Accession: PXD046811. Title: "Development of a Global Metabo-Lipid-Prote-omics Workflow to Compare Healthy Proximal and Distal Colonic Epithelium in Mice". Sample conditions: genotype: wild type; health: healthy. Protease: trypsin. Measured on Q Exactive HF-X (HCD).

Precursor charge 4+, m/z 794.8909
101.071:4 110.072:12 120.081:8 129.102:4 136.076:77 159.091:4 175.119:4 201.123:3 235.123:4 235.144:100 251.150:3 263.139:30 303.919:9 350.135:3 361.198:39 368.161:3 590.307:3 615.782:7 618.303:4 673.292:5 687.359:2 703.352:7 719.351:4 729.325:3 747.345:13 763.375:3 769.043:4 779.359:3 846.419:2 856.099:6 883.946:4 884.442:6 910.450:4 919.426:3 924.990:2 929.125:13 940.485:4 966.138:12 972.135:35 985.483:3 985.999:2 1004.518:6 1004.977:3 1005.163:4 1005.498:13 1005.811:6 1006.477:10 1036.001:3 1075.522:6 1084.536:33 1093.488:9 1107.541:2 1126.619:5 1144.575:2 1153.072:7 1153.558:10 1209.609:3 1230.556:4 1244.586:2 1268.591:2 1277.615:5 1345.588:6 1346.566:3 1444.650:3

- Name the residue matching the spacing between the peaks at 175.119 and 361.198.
  Gap 186.079: tryptophan (W), residue mass 186.079.

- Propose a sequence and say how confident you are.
    YVEGYFLHPTGLEILVDHSSTDVQDWR [almost certain]

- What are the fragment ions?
  * 101.071 = immonium Q
* 110.072 = immonium H
* 120.081 = immonium F
* 136.076 = immonium Y
* 159.091 = immonium W
* 175.119 = y1
* 235.144 = a2
* 251.150 = internal-LH
* 263.139 = b2
* 350.135 = internal-EGY
* 361.198 = y2
* 368.161 = internal-GYF
* 615.782 = y10^2
* 673.292 = y11^2
* 703.352 = y5
* 769.043 = y20^3
* 779.359 = y13^2
* 919.426 = y7
* 929.125 = y24^3
* 972.135 = y25^3
* 985.483 = y17^2
* 1005.163 = y26^3
* 1005.498 = y26^3 M+1
* 1036.001 = y18^2
* 1075.522 = y19-H2O^2
* 1084.536 = y19^2
* 1093.488 = y9
* 1153.072 = y20^2
* 1209.609 = y21^2
* 1230.556 = y10
* 1345.588 = y11
* 1444.650 = y12

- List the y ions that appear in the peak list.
  y1, y2, y5, y7, y9, y10, y11, y12, y13, y17, y18, y19, y20, y21, y24, y25 and y26.